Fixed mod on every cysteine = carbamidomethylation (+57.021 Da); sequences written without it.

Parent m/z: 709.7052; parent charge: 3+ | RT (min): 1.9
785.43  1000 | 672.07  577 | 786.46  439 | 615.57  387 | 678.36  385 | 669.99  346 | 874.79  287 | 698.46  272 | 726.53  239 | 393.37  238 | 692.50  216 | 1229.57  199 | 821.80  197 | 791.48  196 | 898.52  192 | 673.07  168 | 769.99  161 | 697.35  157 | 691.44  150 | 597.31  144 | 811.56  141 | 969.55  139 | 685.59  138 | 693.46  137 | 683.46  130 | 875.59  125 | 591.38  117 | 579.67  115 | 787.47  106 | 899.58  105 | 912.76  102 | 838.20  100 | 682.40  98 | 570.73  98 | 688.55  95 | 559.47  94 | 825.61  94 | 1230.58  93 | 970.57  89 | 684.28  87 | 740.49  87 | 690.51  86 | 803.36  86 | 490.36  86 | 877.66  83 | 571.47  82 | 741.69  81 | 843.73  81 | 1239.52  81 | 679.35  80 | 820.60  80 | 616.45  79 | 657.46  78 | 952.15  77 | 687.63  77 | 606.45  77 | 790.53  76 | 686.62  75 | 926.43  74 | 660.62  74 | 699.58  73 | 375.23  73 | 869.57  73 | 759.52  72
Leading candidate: ESVESILGETLALPEALAER
P(correct): 90%
Modified residues: none; Elemental formula: C92H155N23O34; Calculated mass: 2126.1107 Da; Precursor mass error: -7.9 ppm; Share of listed intensity explained: 45%; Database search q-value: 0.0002; Observed mass: 2126.094 Da
Peak assignments: y(3) 375.23, y(7)^2 393.37, y(5) 559.47, b(11)^2 579.67, b(12)-H2O^2 606.45, b(12)^2 615.57, b(13)^2 672.07, y(13)^2 685.59, y(6) 688.55, b(7)-H2O 740.49, y(7) 785.43, y(7)+i 786.46, b(16)-H2O^2 811.56, b(16)^2 820.60, y(8) 898.52, y(8)+i 899.58, b(18)^2 912.76, b(9)-H2O 926.43, y(9) 969.55, y(9)+i 970.57, b(12) 1229.57, b(12)+i 1230.58

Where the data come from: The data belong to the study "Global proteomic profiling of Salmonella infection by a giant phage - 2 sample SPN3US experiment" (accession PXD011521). Digestion of the proteins employed trypsin. Data acquired on LTQ Orbitrap Velos. Fragment m/z values are accurate only to about 0.5.